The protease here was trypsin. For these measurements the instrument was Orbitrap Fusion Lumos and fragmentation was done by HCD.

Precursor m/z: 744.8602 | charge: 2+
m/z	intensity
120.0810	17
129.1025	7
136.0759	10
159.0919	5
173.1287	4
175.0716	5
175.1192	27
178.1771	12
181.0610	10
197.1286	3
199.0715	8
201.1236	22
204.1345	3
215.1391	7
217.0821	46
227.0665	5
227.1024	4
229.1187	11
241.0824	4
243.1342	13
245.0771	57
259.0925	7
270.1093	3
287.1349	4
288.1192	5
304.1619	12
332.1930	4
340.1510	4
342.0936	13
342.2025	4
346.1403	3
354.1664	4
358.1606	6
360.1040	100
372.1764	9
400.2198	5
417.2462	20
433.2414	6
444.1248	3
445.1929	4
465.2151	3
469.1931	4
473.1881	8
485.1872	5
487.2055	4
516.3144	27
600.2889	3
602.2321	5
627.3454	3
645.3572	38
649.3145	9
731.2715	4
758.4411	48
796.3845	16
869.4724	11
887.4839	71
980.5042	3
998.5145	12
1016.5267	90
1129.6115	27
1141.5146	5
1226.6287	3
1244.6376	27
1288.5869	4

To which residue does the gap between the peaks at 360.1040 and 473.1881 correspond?
Spacing 113.0841 -> leucine or isoleucine (L/I), residue mass 113.0841.

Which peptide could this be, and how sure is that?
DEDLEELEVLER (99%)

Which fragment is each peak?
175.1192: y1, 201.1236: int(DL-CO), 215.1391: int(LE-CO), 217.0821: a2, 227.0665: b2-H2O, 229.1187: int(DL), 241.0824: int(EE-H2O), 243.1342: int(LE), 245.0771: b2, 259.0925: int(EE), 287.1349: y2-NH3, 304.1619: y2, 340.1510: int(EDL-H2O), 342.0936: b3-H2O, 342.2025: int(LEV), 354.1664: int(LEE-H2O), 358.1606: int(EDL), 360.1040: b3, 372.1764: int(LEE), 400.2198: y3-NH3, 417.2462: y3, 445.1929: a4, 473.1881: b4, 487.2055: int(EDLE), 516.3144: y4, 602.2321: b5, 627.3454: y5-H2O, 645.3572: y5, 731.2715: b6, 758.4411: y6, 869.4724: y7-H2O, 887.4839: y7, 998.5145: y8-H2O, 1016.5267: y8, 1129.6115: y9, 1226.6287: y10-H2O, 1244.6376: y10